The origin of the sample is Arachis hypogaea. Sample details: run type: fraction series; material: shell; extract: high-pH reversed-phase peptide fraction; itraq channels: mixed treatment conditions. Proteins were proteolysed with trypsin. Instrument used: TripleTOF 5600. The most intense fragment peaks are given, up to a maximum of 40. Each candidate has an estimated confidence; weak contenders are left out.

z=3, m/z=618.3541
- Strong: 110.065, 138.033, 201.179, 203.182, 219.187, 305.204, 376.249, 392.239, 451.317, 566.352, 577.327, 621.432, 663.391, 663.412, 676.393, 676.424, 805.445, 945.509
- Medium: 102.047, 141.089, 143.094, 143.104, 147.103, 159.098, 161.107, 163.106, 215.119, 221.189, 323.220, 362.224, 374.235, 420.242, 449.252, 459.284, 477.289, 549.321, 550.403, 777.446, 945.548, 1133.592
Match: [+304.2054]-SGQVEASLNPDK[+304.2054]
Est. probability: 0.99
Lower-ranked matches: none found
Modified residues: an iTRAQ 8-plex tag on the N-terminus and an iTRAQ 8-plex tag on K12
Monoisotopic mass: 1852.0152 Da
Share of listed intensity explained: 37%
Bonds covered: 8 of 11
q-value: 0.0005
Observed mass: 1852.040 Da
Annotation: 392.239 [b1]; 451.317 [y1]; 549.321 [a3]; 566.352 [y2]; 577.327 [b3]; 663.391 [y3]; 676.393 [b4]; 777.446 [y4]; 805.445 [b5]; 945.509 [b7-18]